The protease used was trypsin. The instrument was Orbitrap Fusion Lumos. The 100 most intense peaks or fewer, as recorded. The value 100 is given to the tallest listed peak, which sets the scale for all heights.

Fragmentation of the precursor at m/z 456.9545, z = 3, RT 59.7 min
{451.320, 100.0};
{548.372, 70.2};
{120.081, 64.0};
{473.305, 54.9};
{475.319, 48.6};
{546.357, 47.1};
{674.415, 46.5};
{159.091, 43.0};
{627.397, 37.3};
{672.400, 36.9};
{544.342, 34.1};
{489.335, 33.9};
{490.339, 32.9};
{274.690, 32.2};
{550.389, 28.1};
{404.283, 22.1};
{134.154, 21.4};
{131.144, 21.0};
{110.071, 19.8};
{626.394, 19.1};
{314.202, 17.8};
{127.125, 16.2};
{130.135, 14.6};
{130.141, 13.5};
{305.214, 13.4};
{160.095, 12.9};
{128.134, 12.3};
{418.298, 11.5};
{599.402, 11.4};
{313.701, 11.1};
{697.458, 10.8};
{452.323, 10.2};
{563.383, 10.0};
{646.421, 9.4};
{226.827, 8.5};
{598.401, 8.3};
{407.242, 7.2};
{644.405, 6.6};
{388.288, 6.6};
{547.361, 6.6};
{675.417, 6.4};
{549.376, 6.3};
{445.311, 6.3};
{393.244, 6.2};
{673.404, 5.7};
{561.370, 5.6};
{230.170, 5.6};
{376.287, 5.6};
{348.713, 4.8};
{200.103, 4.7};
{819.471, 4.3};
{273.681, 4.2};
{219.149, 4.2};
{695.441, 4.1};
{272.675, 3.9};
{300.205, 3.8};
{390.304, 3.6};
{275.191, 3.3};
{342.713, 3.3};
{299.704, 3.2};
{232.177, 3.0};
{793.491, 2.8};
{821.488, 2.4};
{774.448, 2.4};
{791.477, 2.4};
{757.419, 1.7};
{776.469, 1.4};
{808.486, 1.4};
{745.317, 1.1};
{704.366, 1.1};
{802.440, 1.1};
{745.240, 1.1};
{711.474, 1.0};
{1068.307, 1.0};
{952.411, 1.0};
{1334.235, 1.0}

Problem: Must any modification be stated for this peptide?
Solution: Yes. Modification entry: a TMTpro tag on the N-terminus and a TMTpro tag on K7.

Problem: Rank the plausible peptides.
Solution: {"(+304.21)-VAAQFPK(+304.21)": "near certain, 99%"}

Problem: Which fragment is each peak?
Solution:
| m/z | ion |
|---|---|
| 451.32 | y1 +K(+304.21) |
| 548.37 | y2 +P |
| 274.69 | y2(2+) |
| 695.44 | y3 +F |
| 404.28 | b1 +(+304.21)-V |
| 475.32 | b2 +A |
| 546.36 | b3 +A |
| 674.42 | b4 +Q |
| 821.49 | b5 +F |
| 376.29 | a1 |
| 646.42 | a4 |
| 793.49 | a5 |
| 200.10 | int AQ |
| 120.08 | immonium F |
| 305.21 | whole tag |
| 127.13 | reporter ion |
| 128.13 | reporter ion |
| 130.14 | reporter ion |
| 130.14 | reporter ion |
| 131.14 | reporter ion |
| 134.15 | reporter ion |
| 275.19 | y2(2+) iso1 |
| 452.32 | y1 iso1 |
| 547.36 | b3 iso1 |
| 549.38 | y2 iso1 |
| 675.42 | b4 iso1 |

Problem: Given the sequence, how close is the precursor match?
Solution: We calculate m/z 456.9547, so the error is -0.4 ppm.

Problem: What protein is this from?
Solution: BMP family ABC transporter substrate-binding protein (B9G79_16100, A0A1Z3NBX7), residues 98 to 104; the same sequence is also encoded elsewhere (other genes: 1).